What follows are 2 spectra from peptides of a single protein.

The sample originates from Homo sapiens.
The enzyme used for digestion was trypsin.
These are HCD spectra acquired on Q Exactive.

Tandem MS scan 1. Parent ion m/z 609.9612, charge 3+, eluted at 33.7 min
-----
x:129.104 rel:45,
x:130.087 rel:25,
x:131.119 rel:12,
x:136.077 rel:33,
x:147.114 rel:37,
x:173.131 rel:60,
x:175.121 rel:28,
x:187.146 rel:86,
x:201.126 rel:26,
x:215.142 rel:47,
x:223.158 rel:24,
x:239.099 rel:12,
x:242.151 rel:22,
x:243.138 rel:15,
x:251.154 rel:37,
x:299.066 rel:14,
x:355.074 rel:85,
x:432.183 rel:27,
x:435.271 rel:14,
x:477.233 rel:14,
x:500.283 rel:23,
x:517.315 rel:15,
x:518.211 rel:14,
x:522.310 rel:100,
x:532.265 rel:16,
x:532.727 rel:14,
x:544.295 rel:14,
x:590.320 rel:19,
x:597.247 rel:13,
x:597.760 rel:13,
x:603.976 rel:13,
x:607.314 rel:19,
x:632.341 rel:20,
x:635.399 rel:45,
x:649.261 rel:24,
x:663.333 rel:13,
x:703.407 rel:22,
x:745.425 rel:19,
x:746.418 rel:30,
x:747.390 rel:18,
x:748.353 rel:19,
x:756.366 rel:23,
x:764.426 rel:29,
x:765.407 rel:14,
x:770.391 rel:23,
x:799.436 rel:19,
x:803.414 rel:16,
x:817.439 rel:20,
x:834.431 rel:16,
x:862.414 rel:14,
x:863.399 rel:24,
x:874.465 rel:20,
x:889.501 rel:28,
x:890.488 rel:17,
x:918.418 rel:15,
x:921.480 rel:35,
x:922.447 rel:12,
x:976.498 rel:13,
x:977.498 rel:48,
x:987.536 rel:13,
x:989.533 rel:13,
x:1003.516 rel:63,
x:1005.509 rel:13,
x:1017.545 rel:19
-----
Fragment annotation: 175.121 = y1+ +R, 435.271 = y3+ +FI, 522.310 = y4+ +S, 635.399 = y5+ +I, 764.426 = y6+ +E, 590.320 = y10++, 518.211 = b5+, 649.261 = b6+ +M, 432.183 = b8++ +VD, 532.727 = b10++ +SN, 597.247 = b11++ +E, 746.418 = y6-H2O+, 747.390 = y6-NH3+, 532.265 = y9-NH3++
Assignment: DGAHHMVDSNEISFIR
How sure: 0.99

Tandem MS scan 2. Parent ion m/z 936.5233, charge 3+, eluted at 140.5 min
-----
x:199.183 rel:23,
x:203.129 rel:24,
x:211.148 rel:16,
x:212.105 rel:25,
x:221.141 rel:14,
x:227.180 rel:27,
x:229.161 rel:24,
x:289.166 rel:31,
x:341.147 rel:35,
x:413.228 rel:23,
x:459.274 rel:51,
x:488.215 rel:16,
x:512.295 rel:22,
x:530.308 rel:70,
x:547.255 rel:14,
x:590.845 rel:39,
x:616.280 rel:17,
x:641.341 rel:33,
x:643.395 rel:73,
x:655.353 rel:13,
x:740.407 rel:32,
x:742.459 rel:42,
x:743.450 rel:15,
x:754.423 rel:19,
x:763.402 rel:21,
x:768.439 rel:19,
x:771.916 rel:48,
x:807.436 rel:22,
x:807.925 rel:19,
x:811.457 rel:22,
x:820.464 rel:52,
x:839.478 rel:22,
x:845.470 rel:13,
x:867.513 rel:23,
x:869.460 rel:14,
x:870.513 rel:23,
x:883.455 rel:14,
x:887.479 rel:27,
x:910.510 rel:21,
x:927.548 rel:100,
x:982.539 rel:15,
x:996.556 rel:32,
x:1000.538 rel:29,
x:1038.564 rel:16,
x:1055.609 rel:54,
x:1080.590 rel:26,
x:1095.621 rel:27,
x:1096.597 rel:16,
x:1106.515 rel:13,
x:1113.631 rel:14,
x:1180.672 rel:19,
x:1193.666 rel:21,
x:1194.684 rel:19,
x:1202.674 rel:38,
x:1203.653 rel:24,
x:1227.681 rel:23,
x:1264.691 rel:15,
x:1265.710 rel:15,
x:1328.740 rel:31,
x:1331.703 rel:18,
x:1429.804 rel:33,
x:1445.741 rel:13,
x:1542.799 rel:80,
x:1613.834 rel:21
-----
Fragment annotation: 289.166 = y2+ +NR, 459.274 = y4+ +GI, 530.308 = y5+ +A, 643.395 = y6+ +I, 742.459 = y7+ +V, 870.513 = y8+ +Q, 927.548 = y9+ +G, 1055.609 = y10+ +Q, 1202.674 = y11+ +F, 1331.703 = y12+ +E, 1445.741 = y13+ +N, 1542.799 = y14+ +P, 771.916 = y14++, 1613.834 = y15+ +A, 807.436 = y15++, 227.180 = b2+ +IL, 768.439 = b7+, 867.513 = b8+ +V, 996.556 = b9+ +E, 1095.621 = b10+ +V, 1194.684 = b11+ +V, 1265.710 = b12+ +A, 910.510 = y9-NH3+, 1038.564 = y10-NH3+, 763.402 = y14-NH3++, 199.183 = a2+, 211.148 = internal PI, 212.105 = internal PN, 341.147 = internal PNE, 413.228 = internal PIMA, 488.215 = internal PNEF, 512.295 = internal PIMAV, 616.280 = internal PNEFQ, 641.341 = internal PIMAVE
Assignment: ILEPIMAVEVVAPNEFQGQVIAGINR
How sure: 0.99

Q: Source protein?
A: Elongation factor G, mitochondrial (GFM1, Q96RP9).

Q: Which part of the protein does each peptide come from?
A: DGAHHMVDSNEISFIR (613-628), ILEPIMAVEVVAPNEFQGQVIAGINR (645-670).

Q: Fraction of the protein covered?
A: They cover 6% of the protein, 42 of its 751 residues.